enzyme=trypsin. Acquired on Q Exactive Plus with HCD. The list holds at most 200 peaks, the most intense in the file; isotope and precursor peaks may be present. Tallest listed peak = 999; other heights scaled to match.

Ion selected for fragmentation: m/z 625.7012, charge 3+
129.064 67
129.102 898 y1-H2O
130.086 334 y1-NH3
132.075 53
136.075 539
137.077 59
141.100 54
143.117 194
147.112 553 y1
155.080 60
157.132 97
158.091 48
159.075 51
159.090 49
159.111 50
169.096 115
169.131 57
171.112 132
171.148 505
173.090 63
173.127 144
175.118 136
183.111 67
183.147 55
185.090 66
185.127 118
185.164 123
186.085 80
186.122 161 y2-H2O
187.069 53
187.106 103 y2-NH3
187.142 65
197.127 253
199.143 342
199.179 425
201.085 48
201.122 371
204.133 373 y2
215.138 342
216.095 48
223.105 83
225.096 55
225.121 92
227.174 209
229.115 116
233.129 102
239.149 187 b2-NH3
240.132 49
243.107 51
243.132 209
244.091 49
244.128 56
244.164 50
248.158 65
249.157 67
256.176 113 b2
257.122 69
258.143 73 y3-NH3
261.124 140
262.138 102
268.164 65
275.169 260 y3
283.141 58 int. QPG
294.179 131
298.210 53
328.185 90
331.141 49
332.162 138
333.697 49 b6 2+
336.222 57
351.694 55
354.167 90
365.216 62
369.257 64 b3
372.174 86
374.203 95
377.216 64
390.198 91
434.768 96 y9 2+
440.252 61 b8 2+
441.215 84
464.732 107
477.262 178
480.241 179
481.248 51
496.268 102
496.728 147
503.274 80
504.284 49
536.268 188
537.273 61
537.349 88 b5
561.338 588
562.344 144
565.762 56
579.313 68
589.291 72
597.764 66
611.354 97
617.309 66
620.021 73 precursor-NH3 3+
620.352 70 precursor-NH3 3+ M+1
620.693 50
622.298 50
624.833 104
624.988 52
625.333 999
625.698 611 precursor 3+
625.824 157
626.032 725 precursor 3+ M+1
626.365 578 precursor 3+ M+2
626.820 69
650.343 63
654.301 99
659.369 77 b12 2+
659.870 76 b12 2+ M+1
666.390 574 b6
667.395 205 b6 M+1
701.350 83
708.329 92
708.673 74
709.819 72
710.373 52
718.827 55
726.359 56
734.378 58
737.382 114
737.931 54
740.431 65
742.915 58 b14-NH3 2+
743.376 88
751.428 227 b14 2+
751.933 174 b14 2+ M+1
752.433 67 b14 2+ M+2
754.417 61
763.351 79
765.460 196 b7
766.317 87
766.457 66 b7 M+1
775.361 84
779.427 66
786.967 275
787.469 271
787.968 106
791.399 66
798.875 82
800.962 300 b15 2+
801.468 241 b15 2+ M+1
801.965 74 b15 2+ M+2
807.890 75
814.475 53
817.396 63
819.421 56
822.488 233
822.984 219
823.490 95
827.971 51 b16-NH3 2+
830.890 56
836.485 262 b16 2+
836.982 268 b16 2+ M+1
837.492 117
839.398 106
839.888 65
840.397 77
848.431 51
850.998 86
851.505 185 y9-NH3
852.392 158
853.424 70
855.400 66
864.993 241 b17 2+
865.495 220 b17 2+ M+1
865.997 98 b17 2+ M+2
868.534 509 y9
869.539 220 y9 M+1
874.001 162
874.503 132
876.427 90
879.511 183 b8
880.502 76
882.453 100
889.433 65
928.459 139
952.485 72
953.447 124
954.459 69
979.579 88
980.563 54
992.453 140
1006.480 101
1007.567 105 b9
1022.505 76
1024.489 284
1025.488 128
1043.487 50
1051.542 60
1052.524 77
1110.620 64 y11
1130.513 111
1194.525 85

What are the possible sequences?
- VRIPAEVNQPGRIAVAGK [very high, 99%]
Probable second peptide in the scan: VVELEISDHEM(+15.99)ERFK/3 at m/z 626.31, with 199.143 = b2; 294.179 = y2; 328.185 = b3; 726.359 = y5; 855.400 = y6; 992.453 = y7; 1022.505 = b9